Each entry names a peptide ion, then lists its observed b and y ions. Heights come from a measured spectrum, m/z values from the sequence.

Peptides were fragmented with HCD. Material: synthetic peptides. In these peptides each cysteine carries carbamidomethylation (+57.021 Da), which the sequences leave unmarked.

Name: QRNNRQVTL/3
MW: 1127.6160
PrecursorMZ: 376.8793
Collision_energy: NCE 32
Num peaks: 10
132.102 359 y1
233.150 142 y2
285.167 37 b2
335.181 676 b5^2
399.210 999 b3
448.744 205 b7^2
499.268 104 b8^2
513.253 51 b4
669.354 55 b5
797.413 19 b6

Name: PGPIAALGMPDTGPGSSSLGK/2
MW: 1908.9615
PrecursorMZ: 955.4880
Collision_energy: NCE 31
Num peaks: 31
147.113 81 y1
155.081 175 b2
204.134 158 y2
252.134 102 b3
317.218 84 y3
365.218 415 b4
404.250 98 y4
436.255 470 b5
491.282 100 y5
507.293 517 b6
578.314 40 y6
620.377 306 b7
635.336 37 y7
677.398 236 b8
702.345 32 y15^2
732.389 226 y8
789.410 158 y9
808.439 304 b9
878.451 47 y19^2
890.458 325 y10
1005.485 53 y11
1020.518 44 b11
1102.537 999 y12
1121.566 31 b12
1178.587 43 b13
1233.578 122 y13
1275.640 49 b14
1290.599 661 y14
1403.683 290 y15
1474.721 253 y16
1545.758 189 y17

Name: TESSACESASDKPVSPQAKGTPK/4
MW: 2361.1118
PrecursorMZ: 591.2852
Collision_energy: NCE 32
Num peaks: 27
147.113 37 y1
231.098 999 b2
244.166 216 y2
318.130 88 b3
402.235 62 y4
413.743 312 y8^2
457.259 120 y9^2
530.330 73 y5
533.290 70 y16^3
555.319 363 y11^2
576.304 46 y17^3
601.367 136 y6
619.367 211 y12^2
629.647 485 y18^3
653.326 265 y19^3
676.880 64 y13^2
682.337 192 y20^3
711.348 386 y21^3
720.396 296 y14^2
755.915 311 y15^2
799.431 729 y16^2
826.478 300 y8
863.952 657 y17^2
913.510 196 y9
943.967 231 y18^2
979.486 238 y19^2
1109.631 357 y11

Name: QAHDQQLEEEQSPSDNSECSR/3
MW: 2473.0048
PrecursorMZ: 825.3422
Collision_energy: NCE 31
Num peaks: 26
262.151 55 y2
354.657 65 b6^2
422.182 79 y3
452.189 82 b4
475.720 165 b8^2
526.209 652 y9^2
540.241 150 b9^2
551.224 55 y4
569.725 171 y10^2
580.247 90 b5
604.763 71 b10^2
638.256 140 y5
708.306 224 b6
712.308 173 b12^2
752.299 166 y6
821.390 456 b7
867.326 167 y7
950.433 335 b8
954.358 251 y8
1051.411 999 y9
1079.475 278 b9
1138.443 378 y10
1208.518 192 b10
1266.501 122 y11
1336.576 97 b11
1423.608 109 b12

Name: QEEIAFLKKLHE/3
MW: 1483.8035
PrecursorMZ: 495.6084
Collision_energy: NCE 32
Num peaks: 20
148.060 137 y1
258.108 35 b2
285.119 316 y2
327.700 54 y5^2
384.242 229 y6^2
387.151 17 b3
398.203 122 y3
457.777 341 y7^2
493.295 999 y8^2
526.298 260 y4
549.837 403 y9^2
571.272 19 b5
600.853 8 b10^2
614.358 324 y10^2
654.393 409 y5
669.382 30 b11^2
678.880 83 y11^2
767.477 286 y6
914.546 128 y7
985.583 121 y8

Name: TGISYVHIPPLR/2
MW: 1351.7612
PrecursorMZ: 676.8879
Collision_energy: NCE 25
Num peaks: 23
159.076 10 b2
175.119 69 y1
272.160 35 b3
359.193 34 b4
366.729 30 y6^2
385.256 28 y3
416.264 21 y7^2
482.309 999 y4
497.795 62 y8^2
522.256 37 b5
541.311 189 y9^2
595.393 179 y5
597.853 96 y10^2
621.324 74 b6
626.364 30 y11^2
732.452 386 y6
758.383 224 b7
831.520 163 y7
871.467 600 b8
968.520 28 b9
994.583 73 y8
1081.615 126 y9
1178.657 34 b11

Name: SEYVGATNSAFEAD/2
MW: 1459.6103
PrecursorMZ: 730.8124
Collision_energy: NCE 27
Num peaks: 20
134.045 592 y1
205.082 973 y2
217.082 635 b2
334.124 134 y3
380.145 999 b3
479.214 292 b4
481.193 170 y4
536.235 74 b5
552.230 65 y5
607.272 211 b6
708.320 93 b7
753.305 47 y7
822.363 60 b8
854.353 158 y8
909.395 109 b9
980.432 282 b10
982.411 105 y10
1081.480 82 y11
1127.500 109 b11
1256.543 105 b12

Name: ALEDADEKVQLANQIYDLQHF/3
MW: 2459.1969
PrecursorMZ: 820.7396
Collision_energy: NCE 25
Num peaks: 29
185.128 319 b2
303.145 203 y2
314.171 144 b3
429.198 71 b4
500.235 76 b5
532.264 46 y8^2
544.288 243 y4
550.267 126 b10^2
589.285 55 y9^2
606.809 177 b11^2
642.328 174 b12^2
659.315 247 y5
681.346 68 y11^2
699.349 177 b13^2
763.378 599 b14^2
819.920 254 b15^2
822.378 999 y6
923.478 114 y15^2
935.462 383 y7
971.468 157 b9
980.992 197 y16^2
1016.510 116 y17^2
1074.024 362 y18^2
1099.527 209 b10
1138.545 486 y19^2
1177.564 281 y9
1212.611 142 b11
1248.601 119 y10
1397.691 52 b13

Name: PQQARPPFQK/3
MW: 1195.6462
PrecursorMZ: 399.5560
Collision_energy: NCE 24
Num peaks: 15
147.113 315 y1
226.119 372 b2
291.161 215 b5^2
308.676 69 y5^2
339.688 50 b6^2
354.177 72 b3
388.214 165 b7^2
422.245 173 y7^2
461.748 318 b8^2
486.275 968 y8^2
525.778 477 b9^2
550.304 999 y9^2
581.315 48 b5
616.345 142 y5
843.484 49 y7

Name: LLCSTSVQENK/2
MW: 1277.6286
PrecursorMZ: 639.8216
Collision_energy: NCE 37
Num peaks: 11
147.113 591 y1
227.175 659 b2
261.156 599 y2
387.206 200 b3
390.198 304 y3
518.257 668 y4
617.325 452 y5
704.357 553 y6
805.405 722 y7
892.437 970 y8
1052.468 999 y9

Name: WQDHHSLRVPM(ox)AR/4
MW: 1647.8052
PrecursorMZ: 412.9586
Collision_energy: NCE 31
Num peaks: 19
175.119 249 y1
245.626 82 y4^2
246.156 140 y2
315.145 31 b2
361.534 290 y9^3
373.211 134 y6^2
407.221 701 y10^3
419.548 34 b10^3
429.753 234 y7^2
430.172 26 b3
445.563 136 y11^3
473.269 999 y8^2
488.249 99 y12^3
490.244 214 y4
541.798 819 y9^2
567.231 24 b4
589.313 60 y5
610.327 155 y10^2
667.841 53 y11^2